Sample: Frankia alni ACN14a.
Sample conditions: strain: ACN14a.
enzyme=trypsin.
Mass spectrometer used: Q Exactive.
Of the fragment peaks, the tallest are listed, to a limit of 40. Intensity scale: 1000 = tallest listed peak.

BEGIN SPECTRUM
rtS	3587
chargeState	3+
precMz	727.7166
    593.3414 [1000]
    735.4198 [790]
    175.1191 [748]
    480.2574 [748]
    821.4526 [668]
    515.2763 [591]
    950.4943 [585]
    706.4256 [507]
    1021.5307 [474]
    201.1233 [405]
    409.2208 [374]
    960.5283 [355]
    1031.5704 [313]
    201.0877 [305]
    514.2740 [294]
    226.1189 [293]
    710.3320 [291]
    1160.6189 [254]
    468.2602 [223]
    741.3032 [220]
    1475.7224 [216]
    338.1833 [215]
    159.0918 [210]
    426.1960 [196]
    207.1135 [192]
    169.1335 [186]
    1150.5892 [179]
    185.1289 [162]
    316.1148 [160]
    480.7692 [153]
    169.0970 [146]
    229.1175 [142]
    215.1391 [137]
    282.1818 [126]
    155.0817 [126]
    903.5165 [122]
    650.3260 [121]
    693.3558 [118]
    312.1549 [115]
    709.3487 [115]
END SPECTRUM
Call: WPLAPGLPAGAEAEDILAAYR (confidence 98%)
Modified residues: none; Formula: C101H153N25O29; Mass error: +0.6 ppm; Explained intensity: 78%; Bonds covered: 14 of 20; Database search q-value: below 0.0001; Precursor neutral mass: 2180.128 Da
Peak annotations:
155.0817	PG internal
159.0918	imm(W)
169.0970	AP internal
175.1191	y1+
185.1289	LA internal
201.0877	AE internal
201.1233	DI-CO internal
226.1189	APG internal
229.1175	DI internal
282.1818	PLA internal
316.1148	AED internal
338.1833	y2+
409.2208	y3+
426.1960	PAGAE internal
468.2602	b4+
480.2574	y4+
593.3414	y5+
706.4256	y6+
735.4198	b7+
821.4526	y7+
903.5165	b9+
950.4943	y8+
960.5283	b10+
1021.5307	y9+
1031.5704	b11+
1160.6189	b12+
1475.7224	b15+